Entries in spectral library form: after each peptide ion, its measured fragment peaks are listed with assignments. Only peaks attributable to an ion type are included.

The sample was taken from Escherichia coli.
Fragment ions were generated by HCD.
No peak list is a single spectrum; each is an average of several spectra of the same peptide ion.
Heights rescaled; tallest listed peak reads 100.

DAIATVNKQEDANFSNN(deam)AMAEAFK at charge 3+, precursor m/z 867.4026
187.071,40[b2]  243.145,9[internal-NK]  272.160,15[a3]  286.176,22[internal-IAT]  294.181,21[y2]
300.155,76[b3]  365.218,30[y3]  371.193,26[b4]  454.229,20[b5-H2O]  472.240,13[b5]
494.261,22[y4]  553.299,20[b6-H2O]  565.300,28[y5]  593.291,12[b11^2]  696.338,38[y6]
759.367,22[b14^2]  767.375,52[y7]  882.404,51[y8]  996.445,61[y9]  1065.475,12[y10-H2O]
1066.460,11[y10-NH3]  1083.477,100[y10]  1115.506,9[y20^2]  1142.520,12[y21-NH3^2]  1151.030,14[y21^2]
1185.576,16[b11]  1230.549,26[y11]  1344.592,12[y12]  1370.654,15[b13]
Probability correct: 98%

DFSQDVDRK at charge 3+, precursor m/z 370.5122
101.071,4[imm Q]  112.087,3[imm R-NH3]  120.081,100[imm F]  129.102,25[y1-H2O]  130.087,12[y1-NH3]
147.113,15[y1]  152.111,8[y2^2]  198.088,3[internal-SQ-H2O]  216.098,20[internal-SQ]  235.108,97[a2]
244.093,3[internal-QD]  245.092,8[b2-H2O]  259.159,9[y4^2]  263.103,5[b2]  286.188,3[y2-NH3]
303.214,23[y2]  316.672,3[y5^2]  331.125,8[internal-SQD]  372.188,23[y6-NH3^2]  380.702,4[y6^2]
400.231,3[y3-H2O]  401.215,3[y3-NH3]  418.241,21[y3]  424.217,18[y7^2]  517.310,18[y4]
614.328,4[y5-H2O]  632.337,45[y5]  743.369,7[y6-NH3]
Probability correct: 99%